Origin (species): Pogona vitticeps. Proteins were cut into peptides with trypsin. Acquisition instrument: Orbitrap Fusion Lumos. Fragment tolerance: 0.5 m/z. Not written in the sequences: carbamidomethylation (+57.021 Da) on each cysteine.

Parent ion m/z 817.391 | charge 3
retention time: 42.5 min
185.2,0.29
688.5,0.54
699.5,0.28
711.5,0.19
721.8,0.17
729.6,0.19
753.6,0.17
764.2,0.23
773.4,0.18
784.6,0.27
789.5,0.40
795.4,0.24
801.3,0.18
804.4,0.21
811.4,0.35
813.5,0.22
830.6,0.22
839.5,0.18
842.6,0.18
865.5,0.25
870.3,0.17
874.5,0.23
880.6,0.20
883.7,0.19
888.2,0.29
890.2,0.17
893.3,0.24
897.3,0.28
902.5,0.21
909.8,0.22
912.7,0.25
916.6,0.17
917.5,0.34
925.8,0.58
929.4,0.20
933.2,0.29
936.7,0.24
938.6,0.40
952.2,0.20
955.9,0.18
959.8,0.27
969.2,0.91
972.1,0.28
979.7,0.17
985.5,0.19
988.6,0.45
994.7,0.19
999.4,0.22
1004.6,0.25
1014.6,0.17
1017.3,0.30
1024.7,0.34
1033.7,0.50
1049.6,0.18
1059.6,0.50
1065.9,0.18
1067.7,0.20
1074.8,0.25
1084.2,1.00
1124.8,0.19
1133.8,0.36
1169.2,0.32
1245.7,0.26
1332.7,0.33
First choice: IAVTESGATCQSWAAQTPHAHAR
Certainty: 99%
PTMs: only the fixed ones; Chemical formula: C103H160N34O34S; Share of listed intensity explained: 47%; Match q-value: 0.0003; Taxon: Pogona vitticeps; Neutral mass: 2449.151 Da; Stretches of unproven order: C10-Q11, P18-H19, A20-R23
Fragment ions: [(1084.2, "y20^2"), (969.2, "y18^2"), (925.8, "y17^2"), (688.5, "y6"), (1059.6, "y10"), (1033.7, "y19^2"), (988.6, "y9"), (789.5, "y7"), (1133.8, "y21^2"), (1024.7, "y19-18^2"), (917.5, "y8"), (1332.7, "y12"), (1169.2, "y22^2"), (185.2, "b2"), (897.3, "y16^2"), (1245.7, "y11"), (999.4, "b19^2"), (830.6, "b9"), (711.5, "b8-18"), (729.6, "b8"), (916.6, "y17-18^2")]